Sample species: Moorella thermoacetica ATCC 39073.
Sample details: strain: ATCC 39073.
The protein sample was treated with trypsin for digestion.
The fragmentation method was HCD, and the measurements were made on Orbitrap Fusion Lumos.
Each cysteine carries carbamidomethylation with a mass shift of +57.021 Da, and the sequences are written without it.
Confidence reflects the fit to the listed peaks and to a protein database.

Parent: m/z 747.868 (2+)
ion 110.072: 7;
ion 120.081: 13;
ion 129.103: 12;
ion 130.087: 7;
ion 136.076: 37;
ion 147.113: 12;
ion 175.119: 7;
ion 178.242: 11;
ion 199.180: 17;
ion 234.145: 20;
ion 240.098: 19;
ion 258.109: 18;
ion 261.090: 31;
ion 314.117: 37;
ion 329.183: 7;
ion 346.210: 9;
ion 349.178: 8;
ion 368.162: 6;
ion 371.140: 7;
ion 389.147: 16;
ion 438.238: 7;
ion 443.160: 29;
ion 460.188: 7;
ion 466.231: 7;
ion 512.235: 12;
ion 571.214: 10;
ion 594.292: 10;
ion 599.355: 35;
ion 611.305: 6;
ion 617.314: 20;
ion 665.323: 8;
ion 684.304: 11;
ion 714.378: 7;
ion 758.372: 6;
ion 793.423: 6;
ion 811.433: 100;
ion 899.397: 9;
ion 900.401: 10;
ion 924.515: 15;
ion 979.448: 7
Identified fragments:
mz,ion
147.11,y1
346.21,y3
599.36,y6
714.38,y7
811.43,y8
924.52,y9
314.12,b3
443.16,b4
571.21,b5
684.30,b6
129.10,y1-H2O
130.09,y1-NH3
329.18,y3-NH3
349.18,y7-NH3^2
793.42,y8-H2O
240.10,internal EQ-H2O
258.11,internal EQ
261.09,internal ME
371.14,internal MEQ-H2O
389.15,internal MEQ
460.19,internal AMEQ
466.23,internal PDGPV
594.29,internal PDGPVQ
Best match: [Gln->pyro-Glu]-QAMEQLPDGPVQAK
Reliability: 99%
Formula: C64H103N17O22S
Backbone bonds with an ion: 8 of 13
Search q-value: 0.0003
Measured neutral mass: 1493.721 Da
Probable second peptide in the scan: IIGDHTDM[Oxidation]YAQGYFVYDSK, charge 3, m/z 747.01; its peaks: y2 234.15, y4 512.24, y5 611.31, y6 758.37, b8 899.40